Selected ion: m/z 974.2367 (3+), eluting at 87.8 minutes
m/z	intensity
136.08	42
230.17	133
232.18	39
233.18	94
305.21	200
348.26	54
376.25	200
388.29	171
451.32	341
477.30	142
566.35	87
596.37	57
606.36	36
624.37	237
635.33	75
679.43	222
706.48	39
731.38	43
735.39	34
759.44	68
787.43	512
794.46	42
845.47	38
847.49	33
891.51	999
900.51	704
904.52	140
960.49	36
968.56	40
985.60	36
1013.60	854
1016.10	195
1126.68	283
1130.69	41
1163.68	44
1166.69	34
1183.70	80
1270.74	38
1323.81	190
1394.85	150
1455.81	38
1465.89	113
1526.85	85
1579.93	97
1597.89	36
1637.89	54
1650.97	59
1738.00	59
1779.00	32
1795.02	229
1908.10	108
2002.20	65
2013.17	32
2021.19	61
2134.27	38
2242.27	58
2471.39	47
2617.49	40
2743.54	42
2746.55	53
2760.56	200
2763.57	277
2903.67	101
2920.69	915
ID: [TMTpro]-ATFYLLIGSANAAK[TMTpro]PDLDK[TMTpro]
Confidence: high
Elemental formula: C116[13C]21H221N25[15N]6O37 | Cleavages seen: 18 of 18 | From protein: Mitochondrial import receptor subunit TOM70 (Tomm70, Q75Q39) | Location: 338-356 | Taxon: Rattus norvegicus | Precursor neutral mass: 2919.688 Da
Identified fragments:
891.51  y5
2920.69  precursor
1013.60  b6
900.51  b5
787.43  b4
451.32  y1
1126.68  b7
624.37  b3
1795.02  y12
679.43  y3
305.21  whole tag
376.25  b1
1323.81  y6
1394.85  y7
477.30  b2
1465.89  y8
1908.10  y13
1579.93  y9
566.35  y2
1526.85  b12
1183.70  b8
759.44  a4
2021.19  y14
1738.00  y11
1650.97  y10
2242.27  b16
596.37  a3
348.26  a1
136.08  imm Y
794.46  y4
968.56  precursor-NH3(3+)
1270.74  b9
2134.27  y15
1455.81  b11
1597.89  b13
606.36  b3-H2O
985.60  a6
2013.17  b14-NH3

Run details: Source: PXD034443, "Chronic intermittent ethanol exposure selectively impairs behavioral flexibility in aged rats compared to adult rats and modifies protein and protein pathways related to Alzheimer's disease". The sample material stems from Rattus norvegicus. Digestion protease: trypsin. Spectra from Q Exactive HF.